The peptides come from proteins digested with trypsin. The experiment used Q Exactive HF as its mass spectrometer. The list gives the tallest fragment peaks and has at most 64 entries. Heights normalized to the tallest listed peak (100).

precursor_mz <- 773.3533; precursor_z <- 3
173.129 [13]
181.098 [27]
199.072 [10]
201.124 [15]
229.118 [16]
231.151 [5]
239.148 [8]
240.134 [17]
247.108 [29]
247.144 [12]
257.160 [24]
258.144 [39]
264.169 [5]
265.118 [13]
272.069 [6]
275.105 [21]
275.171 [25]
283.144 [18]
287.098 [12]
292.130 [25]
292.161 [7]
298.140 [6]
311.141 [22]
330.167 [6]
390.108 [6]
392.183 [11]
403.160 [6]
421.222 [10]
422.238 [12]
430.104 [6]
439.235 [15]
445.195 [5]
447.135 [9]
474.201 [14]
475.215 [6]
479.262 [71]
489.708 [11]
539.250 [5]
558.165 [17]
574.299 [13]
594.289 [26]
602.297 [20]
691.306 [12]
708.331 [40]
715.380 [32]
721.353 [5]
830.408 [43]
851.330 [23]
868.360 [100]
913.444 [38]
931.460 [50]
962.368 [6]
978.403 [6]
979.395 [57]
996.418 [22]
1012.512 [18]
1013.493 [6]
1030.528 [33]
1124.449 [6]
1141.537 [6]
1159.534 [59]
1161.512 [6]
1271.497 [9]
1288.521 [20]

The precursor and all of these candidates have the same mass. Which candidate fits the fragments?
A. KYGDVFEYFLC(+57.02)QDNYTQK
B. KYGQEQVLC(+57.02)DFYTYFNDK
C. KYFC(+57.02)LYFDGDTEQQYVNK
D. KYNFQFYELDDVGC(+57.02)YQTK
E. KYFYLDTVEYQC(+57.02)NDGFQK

KYFYLDTVEYQC(+57.02)NDGFQK, option E. Count the b and y ions that match: 2 for A, 1 for B, 2 for C, 1 for D and 16 for E.

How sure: secure, 99%
Annotation: internal TV-CO at 173.129, internal TV at 201.124, internal LD at 229.118, y4(2+) at 240.134, y2-H2O at 257.160, y2-NH3 at 258.144, a2 at 264.169, y2 at 275.171, internal YF-CO at 283.144, internal NDG at 287.098, internal YQ at 292.130, b2 at 292.161, internal YF at 311.141, internal LDT at 330.167, internal C(+57.02)ND at 390.108, internal YLD at 392.183, b3-H2O at 421.222, y3 at 422.238, b3 at 439.235, internal DTVE at 445.195, internal YFY at 474.201, y4 at 479.262, y8-H2O(2+) at 489.708, internal FYLD at 539.250, a4 at 574.299, y5 at 594.289, b4 at 602.297, y6-NH3 at 691.306, y6 at 708.331, b5 at 715.380, b6 at 830.408, y7-NH3 at 851.330, y7 at 868.360, b7-H2O at 913.444, b7 at 931.460, y8-H2O at 978.403, y8-NH3 at 979.395, y8 at 996.418, b8-H2O at 1012.512, b8-NH3 at 1013.493, b8 at 1030.528, y10-NH3 at 1271.497, y10 at 1288.521